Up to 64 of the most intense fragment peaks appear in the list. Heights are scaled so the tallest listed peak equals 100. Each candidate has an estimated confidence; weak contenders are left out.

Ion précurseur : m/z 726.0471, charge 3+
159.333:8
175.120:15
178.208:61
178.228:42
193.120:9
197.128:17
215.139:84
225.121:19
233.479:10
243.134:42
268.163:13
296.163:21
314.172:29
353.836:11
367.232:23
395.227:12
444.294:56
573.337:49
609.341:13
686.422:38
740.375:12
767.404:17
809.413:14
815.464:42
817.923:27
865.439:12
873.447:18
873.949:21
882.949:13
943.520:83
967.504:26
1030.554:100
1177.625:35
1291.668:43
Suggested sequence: ELAVETK[+114.0429]NFSGAELEGLVR 99%
Calculated mass: 2175.1172 Da
Error: +1.1 ppm
Cleavages seen: 12 of 18
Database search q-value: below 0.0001
Protein: Vesicle-fusing ATPase (NSF, P46459)
Residues: 428-446
Organism: Homo sapiens
Residues the ladder does not order: E1-L2, V4-T6, G11-A12, G16-V18
Ion assignments:
mz,ion
1030.554,y10
215.139,a2
943.520,y9
444.294,y4
573.337,y5
1291.668,y12
815.464,y7
243.134,b2
686.422,y6
1177.625,y11
314.172,b3
967.504,y17++
873.949,y15-H2O++ 13C
296.163,b3-H2O
225.121,b2-H2O
873.447,y15-H2O++
767.404,y13++
175.120,y1
809.413,y14-NH3++
395.227,b4-H2O

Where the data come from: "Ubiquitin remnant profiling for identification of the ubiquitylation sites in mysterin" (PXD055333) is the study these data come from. Species: Homo sapiens. Proteins were subjected to digestion with trypsin. Fragment spectra were generated by HCD and measured on Orbitrap Fusion Lumos.